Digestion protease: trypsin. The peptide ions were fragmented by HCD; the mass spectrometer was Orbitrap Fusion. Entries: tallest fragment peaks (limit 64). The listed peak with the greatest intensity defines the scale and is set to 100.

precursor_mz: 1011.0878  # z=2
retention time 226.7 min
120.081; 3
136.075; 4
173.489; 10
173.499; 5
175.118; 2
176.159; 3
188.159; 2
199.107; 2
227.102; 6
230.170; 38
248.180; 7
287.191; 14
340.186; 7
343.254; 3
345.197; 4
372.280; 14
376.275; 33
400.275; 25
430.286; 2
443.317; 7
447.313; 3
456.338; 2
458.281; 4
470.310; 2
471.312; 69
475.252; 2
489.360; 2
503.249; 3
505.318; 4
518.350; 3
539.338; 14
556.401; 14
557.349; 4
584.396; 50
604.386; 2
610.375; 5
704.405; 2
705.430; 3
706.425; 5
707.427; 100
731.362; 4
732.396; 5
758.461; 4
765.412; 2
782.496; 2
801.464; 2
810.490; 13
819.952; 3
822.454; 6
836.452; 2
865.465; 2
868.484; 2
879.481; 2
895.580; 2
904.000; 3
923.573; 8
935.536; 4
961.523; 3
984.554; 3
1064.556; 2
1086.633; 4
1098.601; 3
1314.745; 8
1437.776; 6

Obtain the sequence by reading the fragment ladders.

Given a precursor m/z of 1011.0878 and a charge of 2+, the neutral mass equals 2020.161 Da.

Reading the y ions from the C-terminus, with water plus a proton (19.018) as the start:
y1 376.275: +357.257 = K(+229.16)
y2 539.338: +163.063 = Y
y3 610.375: +71.037 = A
y4 707.427: +97.052 = P
y5 822.454: +115.027 = D
y6 935.536: +113.082 = L/I
y7 1098.601: +163.065 = Y
y 1437.776: +339.175 = an open gap
MH+ exceeds the last y ion by 583.39, corresponding to an open gap

From the N-terminus, the b series, with one proton (1.007) as its origin:
b1 287.191: +286.184 = G with the terminal +229.16
b2 400.275: +113.084 = L/I
b3 471.312: +71.037 = A
b4 584.396: +113.084 = L/I
b6 810.490: +226.094 = a gap that could be E + P
b7 923.573: +113.083 = L/I
b8 1086.633: +163.060 = Y
b10 1314.745: +228.112 = a gap that could be D + L/I, or E + V, or M + P

Together the steps give (tmt)-GLAL<226.094>LYLDPAYK(tmt), with each open stretch written as its mass. L stands for leucine or isoleucine, which have the same mass.

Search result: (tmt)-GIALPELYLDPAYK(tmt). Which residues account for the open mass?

The gap of 226.094 is PE, calculated 226.095.
The whole peptide comes to 2020.165 Da, against 2020.161 measured.

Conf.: 99%
What each peak is: 707.43: y4 | 471.31: b3 | 584.40: b4 | 230.17: intact tag | 376.28: y1 | 400.28: b2 | 539.34: y2 | 287.19: b1 | 556.40: a4 | 372.28: a2 | 810.49: b6 | 1314.75: b10 | 923.57: b7 | 443.32: a3 | 340.19: int LPE | 822.45: y5 | 227.10: int PE | 1437.78: y10 | 610.38: y3 | 1086.63: b8 | 136.08: Y immonium | 731.36: int PELYLD | 935.54: y6 | 1098.60: y7 | 503.25: int PELY | 895.58: a7 | 199.11: int PE-CO | 782.50: a6